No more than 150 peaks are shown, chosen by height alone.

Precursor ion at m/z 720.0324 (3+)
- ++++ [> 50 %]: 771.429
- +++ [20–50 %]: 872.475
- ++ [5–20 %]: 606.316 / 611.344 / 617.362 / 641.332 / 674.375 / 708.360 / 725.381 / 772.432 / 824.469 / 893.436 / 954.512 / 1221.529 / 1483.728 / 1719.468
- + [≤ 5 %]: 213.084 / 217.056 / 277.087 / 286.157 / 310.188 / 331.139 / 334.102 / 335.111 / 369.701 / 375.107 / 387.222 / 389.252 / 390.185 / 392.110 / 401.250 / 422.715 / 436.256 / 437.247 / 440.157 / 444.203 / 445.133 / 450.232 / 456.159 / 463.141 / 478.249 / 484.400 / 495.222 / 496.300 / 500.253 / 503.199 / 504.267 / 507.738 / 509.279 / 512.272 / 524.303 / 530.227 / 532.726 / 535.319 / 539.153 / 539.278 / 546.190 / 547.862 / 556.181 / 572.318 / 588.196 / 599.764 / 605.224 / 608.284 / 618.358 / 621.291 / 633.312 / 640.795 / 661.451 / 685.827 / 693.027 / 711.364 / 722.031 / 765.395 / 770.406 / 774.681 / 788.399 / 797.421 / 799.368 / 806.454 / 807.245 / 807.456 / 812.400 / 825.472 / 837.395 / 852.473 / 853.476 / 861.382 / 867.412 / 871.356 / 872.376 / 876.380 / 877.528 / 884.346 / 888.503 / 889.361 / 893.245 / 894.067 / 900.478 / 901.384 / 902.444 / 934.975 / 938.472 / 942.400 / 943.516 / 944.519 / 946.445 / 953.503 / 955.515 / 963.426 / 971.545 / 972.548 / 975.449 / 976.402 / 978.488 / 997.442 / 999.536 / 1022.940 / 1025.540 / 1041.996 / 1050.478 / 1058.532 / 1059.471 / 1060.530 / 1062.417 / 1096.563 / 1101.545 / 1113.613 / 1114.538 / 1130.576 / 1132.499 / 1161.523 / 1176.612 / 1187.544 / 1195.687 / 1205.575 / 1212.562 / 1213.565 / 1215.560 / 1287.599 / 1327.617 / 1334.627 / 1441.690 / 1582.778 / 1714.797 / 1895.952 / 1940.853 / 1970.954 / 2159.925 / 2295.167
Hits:
  QVVGQVNVEM(ox)DATPGIDLTR | 99%
Molecular formula: C90H152N26O33S; Error: +0.8 ppm; Explained intensity: 43%; Bonds covered: 13 of 19; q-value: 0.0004; Protein: Keratin, type I cytoskeletal 13 (KRT13, P13646); Neutral mass: 2157.075 Da; Specificity: one end was not made by the enzyme; Order taken from the database: Q1-Q5, L18-R20
Peak assignments:
y3+	389.252
internal EM(ox)D	392.110
y4+	504.267
b5+	512.272
b6+	611.344
y5+	617.362
y6+	674.375
b7-NH3+	708.360
b7+	725.381
y7+	771.429
y7+ isotope	772.432
b8-H2O+	806.454
b8+	824.469
b8+ isotope	825.472
y8+	872.475
y9+	943.516
y9+ isotope	944.519
b9+	953.503
y10+	1058.532
y11-H2O+	1187.544
y11+	1205.575
b11+	1215.560
y12+	1334.627
y14-CH4SO+	1483.728

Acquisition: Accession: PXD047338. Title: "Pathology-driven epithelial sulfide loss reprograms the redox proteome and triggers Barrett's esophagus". Sample: Homo sapiens. Sample conditions: material: esophageal biopsy. The protease here was trypsin. Mass spectrometer used: timsTOF Pro 2.